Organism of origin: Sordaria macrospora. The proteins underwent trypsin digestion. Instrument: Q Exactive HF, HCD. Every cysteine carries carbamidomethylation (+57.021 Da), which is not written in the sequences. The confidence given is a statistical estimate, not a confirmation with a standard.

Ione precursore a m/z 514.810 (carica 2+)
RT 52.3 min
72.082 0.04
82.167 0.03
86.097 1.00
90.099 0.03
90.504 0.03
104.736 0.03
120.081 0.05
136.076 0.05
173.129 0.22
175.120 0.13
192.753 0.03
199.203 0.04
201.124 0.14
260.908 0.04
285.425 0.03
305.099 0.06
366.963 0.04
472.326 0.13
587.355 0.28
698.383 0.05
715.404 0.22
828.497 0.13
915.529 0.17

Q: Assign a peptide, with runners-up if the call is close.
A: LSLQDLAIR
Estimated confidence: 99%

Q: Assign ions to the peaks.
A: 175.12 = y1, 472.33 = y4, 587.36 = y5, 828.50 = y7, 915.53 = y8, 201.12 = b2, 698.38 = y6-NH3, 173.13 = a2, 86.10 = imm. L/I